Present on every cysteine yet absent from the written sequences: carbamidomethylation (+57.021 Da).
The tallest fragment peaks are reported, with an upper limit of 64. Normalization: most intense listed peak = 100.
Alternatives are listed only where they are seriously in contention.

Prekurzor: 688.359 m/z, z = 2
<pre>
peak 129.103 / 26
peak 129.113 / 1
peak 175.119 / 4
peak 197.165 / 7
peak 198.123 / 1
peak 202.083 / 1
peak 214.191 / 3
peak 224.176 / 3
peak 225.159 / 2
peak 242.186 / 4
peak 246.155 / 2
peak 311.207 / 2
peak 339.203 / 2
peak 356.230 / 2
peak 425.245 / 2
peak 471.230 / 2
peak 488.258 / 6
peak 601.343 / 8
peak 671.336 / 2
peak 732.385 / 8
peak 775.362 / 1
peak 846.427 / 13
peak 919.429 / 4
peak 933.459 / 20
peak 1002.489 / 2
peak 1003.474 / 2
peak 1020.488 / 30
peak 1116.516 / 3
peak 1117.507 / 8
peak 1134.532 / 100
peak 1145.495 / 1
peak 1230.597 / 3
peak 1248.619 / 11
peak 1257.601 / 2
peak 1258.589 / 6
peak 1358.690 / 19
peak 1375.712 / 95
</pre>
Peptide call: KINSSNMLNQAR (99%)
Formula: C55H98N20O19S | Calculated mass: 1374.7038 Da | From protein: V-type proton ATPase subunit E (LOC113499397, A0A7E5W4T6) | Residues: 69-80 | Precursor neutral mass: 1374.703 Da
Ion assignments: immonium R 129.113 | y1 175.119 | int NS 202.083 | a2 214.191 | b2-H2O 224.176 | b2-NH3 225.159 | b2 242.186 | y2 246.155 | b3-NH3 339.203 | b3 356.230 | b4-H2O 425.245 | y4-NH3 471.230 | y4 488.258 | y5 601.343 | y6 732.385 | y7 846.427 | y8 933.459 | y9-NH3 1003.474 | y9 1020.488 | y10-H2O 1116.516 | y10-NH3 1117.507 | y10 1134.532 | y11-NH3 1230.597 | p 1375.712

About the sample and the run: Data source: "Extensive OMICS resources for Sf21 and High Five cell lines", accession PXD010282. The study covers Spodoptera frugiperda and Trichoplusia ni. Proteolysis: trypsin. Processing: isotope clusters collapsed and converted to charge 1; other peaks left as measured.